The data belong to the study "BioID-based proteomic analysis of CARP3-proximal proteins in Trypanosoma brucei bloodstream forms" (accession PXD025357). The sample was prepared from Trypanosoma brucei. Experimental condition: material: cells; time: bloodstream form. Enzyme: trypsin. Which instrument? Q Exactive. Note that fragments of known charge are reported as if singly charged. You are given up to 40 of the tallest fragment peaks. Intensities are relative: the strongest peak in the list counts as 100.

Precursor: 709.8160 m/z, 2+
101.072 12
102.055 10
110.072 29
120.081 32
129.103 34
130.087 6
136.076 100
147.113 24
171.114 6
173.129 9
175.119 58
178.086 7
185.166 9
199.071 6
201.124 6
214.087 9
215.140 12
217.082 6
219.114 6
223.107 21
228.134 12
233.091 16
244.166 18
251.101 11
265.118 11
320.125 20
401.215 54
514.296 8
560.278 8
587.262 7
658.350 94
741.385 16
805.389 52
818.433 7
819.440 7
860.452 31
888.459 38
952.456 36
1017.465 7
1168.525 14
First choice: YSSEFM(+15.99)GSLPER
Estimated confidence: confident
Formula: C61H91N15O22S | Monoisotopic mass: 1417.6184 Da | Mass error: -0.7 ppm | Intensity explained: 70% | Bonds covered: 7 of 11 | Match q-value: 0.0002 | Precursor neutral mass: 1417.617 Da | Stretches of unproven order: Y1-S2, S3-E4, G7-S8, P10-E11
Peak identities:
m/z 102.055: Imm-E
m/z 120.081: Imm-F
m/z 136.076: Imm-Y
m/z 173.129: SL-28 internal
m/z 175.119: y1
m/z 199.071: SE-18 internal
m/z 201.124: SL internal
m/z 217.082: SE internal
m/z 223.107: a2
m/z 233.091: b2-18
m/z 251.101: b2
m/z 320.125: b3-18
m/z 401.215: y3
m/z 514.296: y4
m/z 658.350: y6
m/z 741.385: y7-64
m/z 805.389: y7
m/z 888.459: y8-64
m/z 952.456: y8
m/z 1168.525: y10